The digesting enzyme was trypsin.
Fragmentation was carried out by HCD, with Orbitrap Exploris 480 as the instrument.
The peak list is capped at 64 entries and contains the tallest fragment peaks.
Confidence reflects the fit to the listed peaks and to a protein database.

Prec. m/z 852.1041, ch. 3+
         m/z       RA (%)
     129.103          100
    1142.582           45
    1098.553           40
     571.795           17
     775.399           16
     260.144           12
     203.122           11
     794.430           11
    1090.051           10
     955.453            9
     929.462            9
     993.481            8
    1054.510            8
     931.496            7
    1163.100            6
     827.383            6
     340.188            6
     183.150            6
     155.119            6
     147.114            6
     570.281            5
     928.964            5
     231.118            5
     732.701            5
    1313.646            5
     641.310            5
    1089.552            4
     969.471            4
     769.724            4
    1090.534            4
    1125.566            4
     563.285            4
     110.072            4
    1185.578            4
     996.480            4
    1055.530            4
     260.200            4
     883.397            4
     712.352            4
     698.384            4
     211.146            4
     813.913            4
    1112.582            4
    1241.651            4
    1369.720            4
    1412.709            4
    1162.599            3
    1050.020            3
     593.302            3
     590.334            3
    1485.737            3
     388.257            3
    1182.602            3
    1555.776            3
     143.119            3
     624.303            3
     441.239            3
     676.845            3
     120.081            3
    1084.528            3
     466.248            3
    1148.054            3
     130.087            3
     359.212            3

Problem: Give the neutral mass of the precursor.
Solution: M = (m/z − 1.00728) × 3 = 2553.290 Da.

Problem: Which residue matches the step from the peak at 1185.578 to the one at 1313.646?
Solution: Gap 128.068: glutamine (Q), residue mass 128.059.

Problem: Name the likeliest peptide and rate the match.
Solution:
1) VMKPLETEAADQVPNHGFAMQLK [almost certain, 99%]

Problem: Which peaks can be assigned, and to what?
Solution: 110.072 (imm(H)), 120.081 (imm(F)), 129.103 (y1-H2O), 130.087 (y1-NH3), 147.114 (y1), 183.150 (internal-PL-CO), 203.122 (a2), 211.146 (internal-PL), 231.118 (b2), 260.144 (internal-MK), 260.200 (y2), 340.188 (internal-PLE), 359.212 (b3), 388.257 (y3), 441.239 (internal-PLET), 466.248 (y8²⁺), 563.285 (y10-NH3²⁺), 570.281 (internal-PLETE), 571.795 (y10²⁺), 590.334 (y5), 593.302 (b11²⁺), 676.845 (y12-NH3²⁺), 698.384 (b6), 732.701 (y20³⁺), 775.399 (y21³⁺), 794.430 (y7), 813.913 (y15²⁺), 928.964 (y17²⁺), 929.462 (y17²⁺+i), 931.496 (y8), 993.481 (y18²⁺), 1050.020 (y19²⁺), 1089.552 (y20-H2O²⁺), 1090.051 (y20-H2O²⁺+i), 1098.553 (y20²⁺), 1125.566 (y10-NH3), 1142.582 (y10), 1148.054 (b21²⁺), 1162.599 (y21²⁺), 1163.100 (y21²⁺+i), 1185.578 (b11), 1241.651 (y11), 1313.646 (b12), 1369.720 (y12), 1412.709 (b13), 1555.776 (y14)